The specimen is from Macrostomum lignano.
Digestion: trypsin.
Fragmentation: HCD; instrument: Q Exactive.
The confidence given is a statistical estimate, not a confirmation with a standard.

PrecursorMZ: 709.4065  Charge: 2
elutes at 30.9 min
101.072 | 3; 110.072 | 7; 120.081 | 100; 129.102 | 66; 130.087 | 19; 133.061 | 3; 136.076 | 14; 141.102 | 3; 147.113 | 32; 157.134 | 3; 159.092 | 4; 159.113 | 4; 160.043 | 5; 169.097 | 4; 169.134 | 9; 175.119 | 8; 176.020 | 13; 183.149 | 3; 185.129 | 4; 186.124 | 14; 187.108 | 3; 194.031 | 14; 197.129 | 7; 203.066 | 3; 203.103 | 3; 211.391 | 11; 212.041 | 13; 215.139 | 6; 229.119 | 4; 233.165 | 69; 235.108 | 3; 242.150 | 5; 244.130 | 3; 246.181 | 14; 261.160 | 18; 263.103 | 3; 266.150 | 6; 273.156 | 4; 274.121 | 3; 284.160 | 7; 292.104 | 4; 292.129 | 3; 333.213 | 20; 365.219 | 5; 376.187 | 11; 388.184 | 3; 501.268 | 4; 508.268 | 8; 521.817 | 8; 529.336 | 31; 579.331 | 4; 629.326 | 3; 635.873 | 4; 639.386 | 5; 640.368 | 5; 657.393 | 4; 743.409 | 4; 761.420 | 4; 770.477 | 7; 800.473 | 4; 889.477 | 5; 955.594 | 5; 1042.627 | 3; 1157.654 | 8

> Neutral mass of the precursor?
Evaluating 2 × (m/z − 1.00728) gives 1416.798 Da.

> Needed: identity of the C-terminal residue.
Lysine (K)

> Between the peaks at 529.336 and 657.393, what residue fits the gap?
A residue mass of 128.059, that of glutamine (Q), matches the observed gap of 128.057.

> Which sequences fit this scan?
FLDSGKIQPVSVK (near certain)

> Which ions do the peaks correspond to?
- 147.113: y(1)+
- 246.181: y(2)+
- 333.213: y(3)+
- 529.336: y(5)+
- 657.393: y(6)+
- 770.477: y(7)+
- 955.594: y(9)+
- 1042.627: y(10)+
- 521.817: y(10)++
- 1157.654: y(11)+
- 579.331: y(11)++
- 635.873: y(12)++
- 261.160: b(2)+
- 376.187: b(3)+
- 761.420: b(7)+
- 889.477: b(8)+
- 129.102: y(1)-H2O+
- 130.087: y(1)-NH3+
- 639.386: y(6)-H2O+
- 640.368: y(6)-NH3+
- 743.409: b(7)-H2O+
- 233.165: a(2)+
- 159.113: int(VS-CO)
- 169.097: int(VS-H2O)
- 169.134: int(PV-CO)
- 186.124: int(GK)
- 187.108: int(VS)
- 197.129: int(PV)
- 203.066: int(DS)
- 229.119: int(LD)
- 242.150: int(IQ)
- 266.150: int(PVS-H2O)
- 273.156: int(SGK)
- 284.160: int(PVS)
- 388.184: int(DSGK)
- 101.072: Imm-Q
- 120.081: Imm-F

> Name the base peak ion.
m/z 120.081: Imm-F, the immonium ion of phenylalanine.

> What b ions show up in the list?
b2, b3, b7 and b8.